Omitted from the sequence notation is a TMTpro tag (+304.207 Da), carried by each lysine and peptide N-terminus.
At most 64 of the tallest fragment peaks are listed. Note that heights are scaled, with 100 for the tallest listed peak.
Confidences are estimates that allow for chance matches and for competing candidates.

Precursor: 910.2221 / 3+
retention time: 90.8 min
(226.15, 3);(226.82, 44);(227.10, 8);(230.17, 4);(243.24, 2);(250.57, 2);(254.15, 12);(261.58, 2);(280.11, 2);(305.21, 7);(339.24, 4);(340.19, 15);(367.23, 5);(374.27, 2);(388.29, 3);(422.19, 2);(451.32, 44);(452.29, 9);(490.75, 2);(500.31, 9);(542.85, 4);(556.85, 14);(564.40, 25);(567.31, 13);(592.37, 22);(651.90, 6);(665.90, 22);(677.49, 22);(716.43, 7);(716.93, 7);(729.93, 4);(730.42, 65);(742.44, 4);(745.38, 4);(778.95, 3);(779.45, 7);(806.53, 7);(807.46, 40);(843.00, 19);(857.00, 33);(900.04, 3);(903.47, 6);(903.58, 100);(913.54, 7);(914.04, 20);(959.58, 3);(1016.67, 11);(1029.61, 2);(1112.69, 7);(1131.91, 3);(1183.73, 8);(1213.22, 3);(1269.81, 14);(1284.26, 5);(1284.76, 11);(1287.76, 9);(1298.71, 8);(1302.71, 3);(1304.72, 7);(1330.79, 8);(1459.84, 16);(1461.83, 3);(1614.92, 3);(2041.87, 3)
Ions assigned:
451.32  y1 +K
564.40  y2 +L
677.49  y3 +L
806.53  y4 +E
903.58  y5 +P
1016.67  y6 +I
1269.81  y9 +PGV
567.31  b2 +FD
500.31  b3²⁺ +K
1112.69  b4 +L
556.85  b4²⁺
1183.73  b5 +A
592.37  b5²⁺
1330.79  b6 +F
665.90  b6²⁺
1459.84  b7 +E
730.42  b7²⁺
778.95  b8²⁺ +P
807.46  b9²⁺ +G
857.00  b10²⁺ +V
913.54  b11²⁺ +I
227.10  int EP
254.15  int PGV
340.19  int IPE
367.23  int PGVI
305.21  tag ion
Proposed sequence: FDKLAFEPGVIPELLK (prob. 99%)
Modifications: only the fixed ones; Elemental formula: C112[13C]21H213N21[15N]6O32; Calculated mass: 2727.6397 Da; Precursor mass error: +1.8 ppm; Cleavages seen: 14 of 15; Residues the ladder does not order: F1-D2

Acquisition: Enzyme: trypsin. The peptides were measured on Orbitrap Fusion Lumos.